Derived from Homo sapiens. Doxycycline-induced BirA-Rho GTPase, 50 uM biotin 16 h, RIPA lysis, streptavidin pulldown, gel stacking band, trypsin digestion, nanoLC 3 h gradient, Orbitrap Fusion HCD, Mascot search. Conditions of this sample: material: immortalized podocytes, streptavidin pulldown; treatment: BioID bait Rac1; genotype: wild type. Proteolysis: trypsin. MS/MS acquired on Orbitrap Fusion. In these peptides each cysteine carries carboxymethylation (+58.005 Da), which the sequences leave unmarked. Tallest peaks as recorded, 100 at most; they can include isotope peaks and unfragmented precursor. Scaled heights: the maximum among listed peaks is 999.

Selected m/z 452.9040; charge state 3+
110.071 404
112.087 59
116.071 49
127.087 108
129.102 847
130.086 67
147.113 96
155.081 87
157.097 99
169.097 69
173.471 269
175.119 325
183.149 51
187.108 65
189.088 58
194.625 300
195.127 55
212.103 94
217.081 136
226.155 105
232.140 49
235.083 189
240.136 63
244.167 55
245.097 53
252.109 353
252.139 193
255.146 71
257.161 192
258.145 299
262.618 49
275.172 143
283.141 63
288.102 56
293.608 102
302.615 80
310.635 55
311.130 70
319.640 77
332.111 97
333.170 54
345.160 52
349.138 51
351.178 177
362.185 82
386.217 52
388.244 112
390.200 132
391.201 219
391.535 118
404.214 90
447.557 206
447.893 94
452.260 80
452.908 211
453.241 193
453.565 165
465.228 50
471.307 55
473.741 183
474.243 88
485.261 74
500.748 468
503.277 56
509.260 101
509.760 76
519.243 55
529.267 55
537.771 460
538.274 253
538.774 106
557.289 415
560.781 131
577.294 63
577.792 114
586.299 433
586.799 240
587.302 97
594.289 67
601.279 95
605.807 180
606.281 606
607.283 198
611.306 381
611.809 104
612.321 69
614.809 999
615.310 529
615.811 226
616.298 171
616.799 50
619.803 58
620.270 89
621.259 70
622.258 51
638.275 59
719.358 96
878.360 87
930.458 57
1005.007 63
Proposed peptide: KGPGAGSALDDGRR, very strong, 99%
Elemental formula: C54H93N21O20
Share of listed intensity explained: 44%
Backbone bonds with an ion: 8 of 13
From protein: AP-2 complex subunit alpha-1 (AP2A1, O95782)
Protein positions: 620-633
Protein's organism: Homo sapiens
Stretches of unproven order: G6-D10, G12-R13
Assigned peaks:
| m/z | ion |
|---|---|
| 614.81 | y13++ |
| 615.31 | y13++ 13C |
| 500.75 | y10-NH3++ |
| 537.77 | y11++ |
| 586.30 | y12++ |
| 175.12 | y1+ |
| 194.63 | y3++ |
| 538.27 | y11++ 13C |
| 586.80 | y12++ 13C |
| 615.81 | y13++ 13C2 |
| 391.20 | y12+++ |
| 452.91 | prec+++ |
| 252.14 | y4++ |
| 453.24 | prec+++ 13C |
| 473.74 | y9++ |
| 605.81 | y13-H2O++ |
| 391.54 | y12+++ 13C |
| 577.79 | y12-NH3++ |
| 388.24 | y3+ |
| 538.77 | y11++ 13C2 |
| 509.26 | y10++ |
| 587.30 | y12++ 13C2 |
| 601.28 | y5-NH3+ |
| 212.10 | internal GPG |
| 474.24 | y9++ 13C |
| 509.76 | y10++ 13C |
| 485.26 | y4-H2O+ |
| 169.10 | b2-NH3+ |
| 577.29 | y12-H2O++ |
| 283.14 | internal GPGA |
| 112.09 | immonium R-NH3 |
| 503.28 | y4+ |
| 195.13 | y3++ 13C |
| 465.23 | y9-NH3++ |